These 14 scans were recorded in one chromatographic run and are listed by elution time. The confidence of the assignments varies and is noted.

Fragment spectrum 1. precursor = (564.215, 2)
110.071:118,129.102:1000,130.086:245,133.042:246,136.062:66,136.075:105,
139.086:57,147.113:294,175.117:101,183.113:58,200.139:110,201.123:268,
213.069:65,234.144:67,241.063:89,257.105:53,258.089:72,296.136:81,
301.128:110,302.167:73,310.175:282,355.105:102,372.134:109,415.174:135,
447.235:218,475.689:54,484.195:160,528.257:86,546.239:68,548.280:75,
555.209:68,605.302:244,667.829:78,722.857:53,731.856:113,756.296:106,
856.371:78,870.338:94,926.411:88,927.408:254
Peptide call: C[+57.0215]PNC[+47.9847]GTHYK, probability 0.90
Theoretical neutral mass: 1126.4172 Da
Order taken from the database: none
Annotation: 147.113 -> y1, 310.175 -> y2, 447.235 -> y3, 548.280 -> y4, 605.302 -> y5, 756.296 -> y6, 870.338 -> y7, 484.195 -> y8^2, 258.089 -> b2, 372.134 -> b3, 129.102 -> y1-18, 130.086 -> y1-17, 475.689 -> y8-17^2, 355.105 -> b3-17, 133.042 -> a1, 555.209 -> prec-18^2, 296.136 -> GTH internal, 301.128 -> HY internal, 110.071 -> immonium H, 136.075 -> immonium Y

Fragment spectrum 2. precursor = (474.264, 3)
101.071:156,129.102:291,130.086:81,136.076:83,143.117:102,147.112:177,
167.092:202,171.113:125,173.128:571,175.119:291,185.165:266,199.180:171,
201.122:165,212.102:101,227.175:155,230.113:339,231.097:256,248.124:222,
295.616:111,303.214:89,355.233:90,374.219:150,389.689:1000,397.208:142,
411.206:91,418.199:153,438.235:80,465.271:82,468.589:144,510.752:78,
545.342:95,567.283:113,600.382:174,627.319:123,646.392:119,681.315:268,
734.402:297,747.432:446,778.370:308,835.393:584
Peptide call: RLENNH[+57.0215]AQLLR, probability 0.40
Annotation: 175.119 -> y1, 600.382 -> y5, 627.319 -> b5, 411.206 -> b6^2, 510.752 -> b8^2, 468.589 -> prec-17^3, 101.071 -> immonium Q

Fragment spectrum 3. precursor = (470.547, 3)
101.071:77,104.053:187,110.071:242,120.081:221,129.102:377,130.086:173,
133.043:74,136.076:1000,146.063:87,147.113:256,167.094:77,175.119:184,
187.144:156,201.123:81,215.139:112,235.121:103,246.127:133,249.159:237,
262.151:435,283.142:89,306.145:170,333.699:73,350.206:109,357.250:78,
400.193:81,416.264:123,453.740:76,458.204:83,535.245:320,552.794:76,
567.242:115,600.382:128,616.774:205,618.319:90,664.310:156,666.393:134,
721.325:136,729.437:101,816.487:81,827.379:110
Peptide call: IYAM[+15.9949]H[+57.0215]WGTDSR, probability 0.75
Annotation: 175.119 -> y1, 262.151 -> y2, 535.245 -> y5, 721.325 -> y6, 458.204 -> y7^2, 567.242 -> y9^2, 249.159 -> a2, 104.053 -> immonium M, 110.071 -> immonium H, 136.076 -> immonium Y

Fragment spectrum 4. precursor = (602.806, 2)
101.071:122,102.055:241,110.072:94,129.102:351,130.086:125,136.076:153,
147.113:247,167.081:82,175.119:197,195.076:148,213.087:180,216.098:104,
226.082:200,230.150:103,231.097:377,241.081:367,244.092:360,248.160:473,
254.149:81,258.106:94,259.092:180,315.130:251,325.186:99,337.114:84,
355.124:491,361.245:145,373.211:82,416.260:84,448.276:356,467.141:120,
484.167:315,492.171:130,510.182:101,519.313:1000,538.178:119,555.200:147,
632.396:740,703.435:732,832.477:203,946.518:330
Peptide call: EENEAIASITK, probability 0.99
Theoretical neutral mass: 1203.5983 Da
Source protein: Pulmonary surfactant-associated protein A (Sftpa1, P35242)
Peptide ends: one end was not made by the enzyme
Order taken from the database: none
Annotation: 147.113 -> y1, 248.160 -> y2, 361.245 -> y3, 448.276 -> y4, 519.313 -> y5, 632.396 -> y6, 703.435 -> y7, 832.477 -> y8, 946.518 -> y9, 259.092 -> b2, 129.102 -> y1-18, 130.086 -> y1-17, 230.150 -> y2-18, 241.081 -> b2-18, 355.124 -> b3-18, 484.167 -> b4-18, 555.200 -> b5-18, 102.055 -> a1, 231.097 -> a2, 216.098 -> EN-28 internal, 226.082 -> EN-18 internal, 244.092 -> EN internal, 315.130 -> NEA internal

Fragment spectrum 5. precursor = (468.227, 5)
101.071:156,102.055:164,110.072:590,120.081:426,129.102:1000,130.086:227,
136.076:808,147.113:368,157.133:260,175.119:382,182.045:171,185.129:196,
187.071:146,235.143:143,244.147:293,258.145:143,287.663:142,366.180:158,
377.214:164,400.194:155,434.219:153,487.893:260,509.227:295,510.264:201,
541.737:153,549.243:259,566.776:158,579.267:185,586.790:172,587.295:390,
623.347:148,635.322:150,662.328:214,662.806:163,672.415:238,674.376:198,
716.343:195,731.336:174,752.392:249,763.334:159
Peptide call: TKN[+0.9840]GLSPIHM[+15.9949]AAQGDHLDC[+57.0215]VR, probability 0.70; or TKN[+0.9840]GLSPIH[+15.9949]MAAQGDHLDC[+57.0215]VR, probability 0.05
Annotation, assuming the first: 175.119 -> y1, 434.219 -> y3, 549.243 -> y4, 662.328 -> y5, 400.194 -> y6^2, 763.334 -> y13^2, 509.227 -> y13^3, 579.267 -> y15^3, 258.145 -> b5^2, 366.180 -> b10^3, 541.737 -> y9-17^2, 731.336 -> y13-64^2, 101.071 -> immonium Q, 110.072 -> immonium H

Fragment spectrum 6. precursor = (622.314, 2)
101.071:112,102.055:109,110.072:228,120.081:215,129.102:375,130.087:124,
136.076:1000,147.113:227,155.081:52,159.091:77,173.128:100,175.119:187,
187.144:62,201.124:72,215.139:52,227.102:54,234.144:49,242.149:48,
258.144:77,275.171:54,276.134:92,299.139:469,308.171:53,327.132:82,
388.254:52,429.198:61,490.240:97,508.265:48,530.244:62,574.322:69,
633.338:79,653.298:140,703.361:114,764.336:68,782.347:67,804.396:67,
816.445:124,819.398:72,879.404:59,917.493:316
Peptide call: YYTLEE[+57.0215]IQK, probability 0.70; or YYTLE[+57.0215]EIQK, probability 0.05
Annotation, assuming the first: 147.113 -> y1, 275.171 -> y2, 388.254 -> y3, 574.322 -> y4, 703.361 -> y5, 816.445 -> y6, 917.493 -> y7, 327.132 -> b2, 129.102 -> y1-18, 130.087 -> y1-17, 258.144 -> y2-17, 299.139 -> a2, 187.144 -> TL-28 internal, 215.139 -> TL internal, 242.149 -> IQ internal, 429.198 -> LEE[+57.0215] internal, 530.244 -> TLEE[+57.0215] internal, 101.071 -> immonium Q, 102.055 -> immonium E, 136.076 -> immonium Y

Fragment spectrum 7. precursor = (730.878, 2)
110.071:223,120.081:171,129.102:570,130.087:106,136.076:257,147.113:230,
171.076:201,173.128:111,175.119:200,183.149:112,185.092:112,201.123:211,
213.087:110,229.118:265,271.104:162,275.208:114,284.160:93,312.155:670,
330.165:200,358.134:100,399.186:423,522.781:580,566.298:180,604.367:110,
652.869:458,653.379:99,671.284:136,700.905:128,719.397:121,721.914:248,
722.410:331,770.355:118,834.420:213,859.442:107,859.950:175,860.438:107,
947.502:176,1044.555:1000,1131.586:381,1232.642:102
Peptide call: [+27.9949]-SLTSPLDDTEVKK, probability 0.90
Theoretical neutral mass: 1459.7406 Da
Source protein: Vesicle-associated membrane protein-associated protein B (Vapb, Q9QY76)
Order taken from the database: S1-L2, T9-V11
Annotation: 147.113 -> y1, 275.208 -> y2, 604.367 -> y5, 719.397 -> y6, 834.420 -> y7, 947.502 -> y8, 1044.555 -> y9, 522.781 -> y9^2, 1131.586 -> y10, 566.298 -> y10^2, 1232.642 -> y11, 229.118 -> b2, 330.165 -> b3, 129.102 -> y1-18, 130.087 -> y1-17, 312.155 -> b3-18, 399.186 -> b4-18, 201.123 -> a2, 185.092 -> SP internal, 671.284 -> PLDDTE internal

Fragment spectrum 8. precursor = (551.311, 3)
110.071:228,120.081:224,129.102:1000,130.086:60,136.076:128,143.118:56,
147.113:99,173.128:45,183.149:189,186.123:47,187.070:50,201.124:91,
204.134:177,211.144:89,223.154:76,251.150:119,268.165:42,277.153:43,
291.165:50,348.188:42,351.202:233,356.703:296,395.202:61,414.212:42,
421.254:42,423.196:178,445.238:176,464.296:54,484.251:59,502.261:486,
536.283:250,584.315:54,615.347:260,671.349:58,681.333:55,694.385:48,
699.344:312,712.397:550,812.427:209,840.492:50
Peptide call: N[+0.9840]GIHLYLKPLGPGSGK, probability 0.98
Theoretical neutral mass: 1650.9093 Da
Source protein: Cytochrome P450 4B1 (Cyp4b1, Q64462)
Order taken from the database: N1-H4
Annotation: 147.113 -> y1, 204.134 -> y2, 291.165 -> y3, 348.188 -> y4, 445.238 -> y5, 502.261 -> y6, 615.347 -> y7, 712.397 -> y8, 356.703 -> y8^2, 840.492 -> y9, 423.196 -> b4, 536.283 -> b5, 699.344 -> b6, 812.427 -> b7, 129.102 -> y1-18, 130.086 -> y1-17, 186.123 -> y2-18, 484.251 -> y6-18, 694.385 -> y8-18, 681.333 -> b6-18, 395.202 -> a4, 671.349 -> a6, 183.149 -> PL-28 internal, 211.144 -> PL internal, 223.154 -> IH-28 internal, 251.150 -> IH internal, 268.165 -> PLG internal, 277.153 -> LY internal, 414.212 -> HLY internal, 421.254 -> GIHL internal, 110.071 -> immonium H, 136.076 -> immonium Y

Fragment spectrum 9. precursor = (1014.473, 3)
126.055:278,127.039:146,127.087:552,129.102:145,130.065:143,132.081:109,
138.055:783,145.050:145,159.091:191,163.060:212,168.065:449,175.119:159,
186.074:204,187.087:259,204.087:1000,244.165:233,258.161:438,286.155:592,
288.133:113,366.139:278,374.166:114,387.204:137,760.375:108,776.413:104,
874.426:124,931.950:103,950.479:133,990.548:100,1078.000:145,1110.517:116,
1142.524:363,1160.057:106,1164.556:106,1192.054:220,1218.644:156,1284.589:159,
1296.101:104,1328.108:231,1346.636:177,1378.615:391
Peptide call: VWTSGQVEEYDLDADDIN[+0.9840]SRVEM[+15.9949]KPK, probability 0.85
Theoretical neutral mass: 3040.3972 Da
Source protein: Aquaporin-1 (Aqp1, Q02013)
Order taken from the database: V1-W2, G5-Q6, E9-Y10, L12-D13, A14-D16, I17-N18, S19-K24, P25-K26
Annotation: 244.165 -> y2, 990.548 -> y8, 1218.644 -> y10, 760.375 -> y13^2, 874.426 -> y15^2, 931.950 -> y16^2, 1078.000 -> y18^2, 1142.524 -> y19^2, 1192.054 -> y20^2, 1284.589 -> y22^2, 1328.108 -> y23^2, 1378.615 -> y24^2, 286.155 -> b2, 387.204 -> b3, 129.102 -> y1-18, 1110.517 -> y19-64^2, 1160.057 -> y20-64^2, 1296.101 -> y23-64^2, 1346.636 -> y24-64^2, 258.161 -> a2, 374.166 -> TSGQ internal, 159.091 -> immonium W

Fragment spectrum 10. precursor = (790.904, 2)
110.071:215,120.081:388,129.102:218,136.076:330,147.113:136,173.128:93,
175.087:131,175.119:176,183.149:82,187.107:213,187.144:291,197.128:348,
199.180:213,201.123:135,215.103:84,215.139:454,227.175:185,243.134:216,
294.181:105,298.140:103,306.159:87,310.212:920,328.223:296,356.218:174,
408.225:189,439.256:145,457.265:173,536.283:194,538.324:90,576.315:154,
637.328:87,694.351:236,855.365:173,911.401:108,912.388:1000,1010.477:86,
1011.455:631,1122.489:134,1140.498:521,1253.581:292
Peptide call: unknown

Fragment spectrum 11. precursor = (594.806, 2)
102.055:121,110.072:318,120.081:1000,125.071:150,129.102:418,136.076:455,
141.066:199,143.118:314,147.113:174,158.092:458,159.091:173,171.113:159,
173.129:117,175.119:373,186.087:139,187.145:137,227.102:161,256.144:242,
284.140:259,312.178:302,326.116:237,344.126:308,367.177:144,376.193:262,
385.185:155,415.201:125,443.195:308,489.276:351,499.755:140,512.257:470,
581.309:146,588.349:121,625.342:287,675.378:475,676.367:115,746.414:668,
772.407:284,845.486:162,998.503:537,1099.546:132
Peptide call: C[+39.9949]TVVASVLGSGR, probability 0.70
Annotation: 175.119 -> y1, 376.193 -> y4, 489.276 -> y5, 588.349 -> y6, 675.378 -> y7, 746.414 -> y8, 845.486 -> y9, 344.126 -> b3, 443.195 -> b4, 158.092 -> y1-17, 326.116 -> b3-18, 415.201 -> a4

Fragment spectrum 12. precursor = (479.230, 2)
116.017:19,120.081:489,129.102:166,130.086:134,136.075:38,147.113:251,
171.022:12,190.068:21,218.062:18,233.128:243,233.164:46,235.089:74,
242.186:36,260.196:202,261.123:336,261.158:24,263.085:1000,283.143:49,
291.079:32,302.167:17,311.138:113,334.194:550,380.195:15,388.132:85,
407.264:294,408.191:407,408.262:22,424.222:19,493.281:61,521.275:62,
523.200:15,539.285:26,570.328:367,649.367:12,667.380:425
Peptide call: C[+39.9949]FPYFLK, probability 0.75
Annotation: 147.113 -> y1, 260.196 -> y2, 407.264 -> y3, 570.328 -> y4, 667.380 -> y5, 334.194 -> y5^2, 291.079 -> b2, 388.132 -> b3, 129.102 -> y1-18, 130.086 -> y1-17, 242.186 -> y2-18, 116.017 -> a1, 263.085 -> a2, 233.128 -> PY-28 internal, 233.164 -> FL-28 internal, 261.123 -> PY internal, 261.158 -> FL internal, 283.143 -> YF-28 internal, 311.138 -> YF internal, 408.191 -> FPY internal, 424.222 -> YFL internal, 521.275 -> PYFL internal, 120.081 -> immonium F, 136.075 -> immonium Y

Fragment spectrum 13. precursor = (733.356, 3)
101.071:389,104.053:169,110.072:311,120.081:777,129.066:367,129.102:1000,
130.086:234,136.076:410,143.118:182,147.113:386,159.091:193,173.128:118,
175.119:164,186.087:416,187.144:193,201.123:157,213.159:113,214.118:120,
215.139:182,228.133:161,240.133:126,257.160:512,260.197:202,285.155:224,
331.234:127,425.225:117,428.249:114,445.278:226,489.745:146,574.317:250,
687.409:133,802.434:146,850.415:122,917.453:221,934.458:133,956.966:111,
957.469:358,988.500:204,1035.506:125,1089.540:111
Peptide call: GAGVTLNVLEMTADDLENALK plus an aluminium ion in place of three protons (+23.958 Da), site not determined, probability 0.90
Annotation: 147.113 -> y1, 260.197 -> y2, 331.234 -> y3, 445.278 -> y4, 574.317 -> y5, 687.409 -> y6, 802.434 -> y7, 917.453 -> y8, 988.500 -> y9, 1089.540 -> y10, 957.469 -> y17^2, 1035.506 -> y19^2, 129.066 -> b2, 186.087 -> b3, 285.155 -> b4, 129.102 -> y1-18, 130.086 -> y1-17, 428.249 -> y4-17, 101.071 -> a2, 257.160 -> a4, 173.128 -> VT-28 internal, 187.144 -> TL-28 internal, 201.123 -> VT internal, 213.159 -> VL internal, 214.118 -> NV internal, 215.139 -> TL internal, 228.133 -> LN internal, 104.053 -> immonium M

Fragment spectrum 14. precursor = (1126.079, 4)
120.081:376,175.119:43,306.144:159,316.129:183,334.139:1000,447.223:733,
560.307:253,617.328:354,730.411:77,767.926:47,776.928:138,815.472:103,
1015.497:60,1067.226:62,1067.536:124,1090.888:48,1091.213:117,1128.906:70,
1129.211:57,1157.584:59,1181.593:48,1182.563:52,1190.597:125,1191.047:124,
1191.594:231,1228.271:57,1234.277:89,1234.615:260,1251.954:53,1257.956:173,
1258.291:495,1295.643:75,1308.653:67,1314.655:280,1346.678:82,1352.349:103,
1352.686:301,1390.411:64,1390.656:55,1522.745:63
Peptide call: [+27.9949]-GTFLLGLAETSLAGVANHLLDC[+57.0215]FIYEDQIRPQDREELLR, probability 0.40
Annotation: 175.119 -> y1, 815.472 -> y6, 776.928 -> y12^2, 1190.597 -> y18^2, 1090.888 -> y27^3, 1157.584 -> y29^3, 1234.277 -> y31^3, 1257.956 -> y32^3, 1295.643 -> y33^3, 1314.655 -> y34^3, 1352.349 -> y35^3, 334.139 -> b3, 447.223 -> b4, 560.307 -> b5, 617.328 -> b6, 730.411 -> b7, 767.926 -> y12-18^2, 1181.593 -> y18-18^2, 1352.686 -> y21-17^2, 316.129 -> b3-18, 306.144 -> a3, 120.081 -> immonium F, 1091.213 -> y27^3 13C, 1234.615 -> y31^3 13C, 1258.291 -> y32^3 13C

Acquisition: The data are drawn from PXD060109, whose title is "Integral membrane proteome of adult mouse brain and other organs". Species of origin: Mus musculus. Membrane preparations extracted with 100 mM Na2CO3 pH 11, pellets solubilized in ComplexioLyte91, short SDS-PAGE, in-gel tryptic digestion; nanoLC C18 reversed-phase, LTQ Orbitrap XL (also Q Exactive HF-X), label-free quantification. For digestion, trypsin was used.